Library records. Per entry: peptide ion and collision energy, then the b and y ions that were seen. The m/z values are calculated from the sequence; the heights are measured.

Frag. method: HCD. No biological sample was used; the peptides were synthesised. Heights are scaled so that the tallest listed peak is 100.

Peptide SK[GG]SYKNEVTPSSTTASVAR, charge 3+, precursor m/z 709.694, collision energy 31
175.119, 3 = y1
246.156, 1 = y2
330.177, 10 = b2
345.224, 2 = y3
417.209, 5 = b3
432.257, 8 = y4
476.230, 12 = b7 2+
488.757, 59 = y10 2+
503.294, 11 = y5
525.764, 9 = b8 2+
539.280, 14 = y11 2+
576.288, 15 = b9 2+
580.273, 4 = b4
604.341, 17 = y6
624.815, 2 = b10 2+
705.389, 16 = y7
708.367, 3 = b5
710.357, 8 = y14 2+
774.405, 2 = y15 2+
792.421, 25 = y8
822.410, 7 = b6
879.453, 28 = y9
899.453, 3 = y17 2+
941.463, 2 = b17 2+
951.453, 11 = b7
976.506, 100 = y10
1050.521, 14 = b8
1077.553, 21 = y11
1151.569, 23 = b9
1176.622, 2 = y12

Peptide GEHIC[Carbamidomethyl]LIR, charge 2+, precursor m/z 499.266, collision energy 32
175.119, 26 = y1
187.071, 6 = b2
288.203, 7 = y2
324.130, 54 = b3
401.287, 9 = y3
406.234, 100 = y6 2+
437.214, 8 = b4
470.755, 4 = y7 2+
561.318, 89 = y4
597.245, 4 = b5
674.402, 81 = y5
710.329, 6 = b6
811.461, 17 = y6
823.413, 2 = b7

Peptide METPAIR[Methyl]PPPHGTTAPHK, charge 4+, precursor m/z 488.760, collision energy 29
147.113, 10 = y1
261.090, 28 = b2
284.172, 2 = y2
362.138, 6 = b3
381.224, 14 = y3
407.218, 1 = b7 2+
467.243, 2 = b13 3+
521.775, 2 = y10 2+
530.967, 100 = y15 3+
564.650, 66 = y16 3+
570.301, 13 = y11 2+
607.664, 11 = y17 3+
654.357, 7 = y6
655.360, 10 = y12 2+
711.378, 34 = y7
711.902, 10 = y13 2+
747.420, 14 = y14 2+
795.947, 47 = y15 2+
848.437, 7 = y8
945.490, 2 = y9

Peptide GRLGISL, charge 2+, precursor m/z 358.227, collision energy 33
132.102, 100 = y1
214.130, 19 = b2
219.134, 72 = y2
292.679, 3 = b6 2+
327.214, 5 = b3
384.235, 62 = b4
497.319, 64 = b5
584.352, 46 = b6

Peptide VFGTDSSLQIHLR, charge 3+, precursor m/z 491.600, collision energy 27
175.119, 6 = y1
247.144, 18 = b2
288.203, 9 = y2
304.166, 3 = b3
390.248, 2 = y6 2+
425.262, 21 = y3
433.764, 3 = y7 2+
477.280, 11 = y8 2+
534.793, 15 = y9 2+
538.346, 16 = y4
585.317, 12 = y10 2+
613.828, 100 = y11 2+
666.405, 20 = y5
687.362, 39 = y12 2+
779.489, 12 = y6
866.521, 11 = y7
953.553, 7 = y8
1068.580, 7 = y9

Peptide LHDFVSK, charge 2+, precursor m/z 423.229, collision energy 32
147.113, 38 = y1
234.145, 47 = y2
251.150, 56 = b2
333.213, 13 = y3
366.177, 25 = b3
366.687, 100 = y6 2+
480.282, 13 = y4
513.246, 15 = b4
595.309, 38 = y5
612.314, 8 = b5
732.367, 16 = y6

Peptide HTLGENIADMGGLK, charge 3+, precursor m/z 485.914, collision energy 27
147.113, 3 = y1
239.114, 7 = b2
260.197, 2 = y2
269.635, 4 = b5 2+
317.218, 3 = y3
326.656, 5 = b6 2+
346.176, 3 = y7 2+
352.198, 5 = b3
374.240, 11 = y4
383.198, 3 = b7 2+
409.219, 9 = b4
505.280, 24 = y5
538.262, 23 = b5
620.307, 59 = y6
652.305, 100 = b6
691.344, 94 = y7
765.389, 11 = b7
804.428, 5 = y8
951.453, 1 = b9

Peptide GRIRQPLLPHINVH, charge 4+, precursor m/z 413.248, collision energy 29
156.077, 47 = y1
241.640, 2 = y4 2+
242.161, 5 = b4 2+
255.145, 8 = y2
306.190, 10 = b5 2+
310.169, 3 = y5 2+
354.717, 2 = b6 2+
358.696, 12 = y6 2+
369.188, 15 = y3
390.240, 19 = b10 3+
411.259, 39 = b7 2+
427.935, 3 = b11 3+
465.949, 34 = b12 3+
467.801, 100 = b8 2+
482.272, 25 = y4
498.972, 5 = b13 3+
516.327, 34 = b9 2+
520.306, 2 = y9 2+
584.857, 42 = b10 2+
619.331, 7 = y5
641.399, 2 = b11 2+
698.420, 2 = b12 2+
716.384, 5 = y6

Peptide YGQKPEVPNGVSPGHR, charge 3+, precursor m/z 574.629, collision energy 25
175.119, 5 = y1
221.092, 4 = b2
233.630, 15 = y4 2+
277.146, 20 = y5 2+
326.680, 3 = y6 2+
349.151, 7 = b3
352.174, 2 = b6 2+
355.191, 5 = y7 2+
369.199, 4 = y3
401.708, 4 = b7 2+
450.235, 5 = b8 2+
460.738, 100 = y9 2+
466.252, 45 = y4
477.246, 4 = b4
507.256, 7 = b9 2+
510.273, 3 = y10 2+
535.767, 25 = b10 2+
553.284, 90 = y5
574.794, 22 = y11 2+
585.301, 9 = b11 2+
623.320, 9 = y12 2+
628.817, 9 = b12 2+
652.353, 10 = y6
677.344, 2 = b13 2+
687.368, 7 = y13 2+
703.341, 9 = b6
709.374, 22 = y7
751.397, 3 = y14 2+
779.908, 8 = y15 2+
802.409, 94 = b7
823.417, 14 = y8
920.470, 14 = y9
1013.505, 4 = b9
1070.526, 13 = b10
1169.595, 4 = b11

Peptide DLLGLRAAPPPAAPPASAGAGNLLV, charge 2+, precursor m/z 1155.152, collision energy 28
643.377, 5 = y7
668.409, 3 = b6
670.888, 2 = b14 2+
714.414, 4 = y8
739.446, 4 = b7
801.446, 2 = y9
810.483, 91 = b8
907.536, 9 = b9
926.507, 3 = b21 2+
969.536, 3 = y11
983.529, 3 = b22 2+
1004.589, 2 = b10
1040.071, 26 = b23 2+
1066.589, 79 = y12
1096.613, 10 = b24 2+
1137.626, 10 = y13
1172.679, 12 = b12
1243.716, 100 = b13
1340.769, 2 = b14
1402.769, 4 = y16
1499.822, 14 = y17
1508.858, 2 = b16

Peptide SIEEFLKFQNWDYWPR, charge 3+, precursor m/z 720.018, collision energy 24
175.119, 2 = y1
201.123, 46 = b2
272.172, 14 = y2
311.161, 1 = y4 2+
330.166, 13 = b3
458.251, 12 = y3
459.209, 8 = b4
461.714, 2 = y6 2+
518.735, 2 = y7 2+
606.277, 4 = b5
618.817, 2 = b10 2+
621.314, 19 = y4
656.299, 2 = y9 2+
711.856, 4 = b11 2+
719.361, 3 = b6
720.346, 48 = y10 2+
736.341, 27 = y5
769.370, 2 = b12 2+
776.888, 21 = y11 2+
847.456, 1 = b7
850.423, 30 = y12 2+
914.944, 33 = y13 2+
922.421, 11 = y6
979.465, 100 = y14 2+
994.524, 2 = b8
1036.464, 10 = y7
1122.583, 3 = b9
1164.522, 3 = y8
1236.626, 4 = b10
1311.591, 7 = y9
1439.686, 1 = y10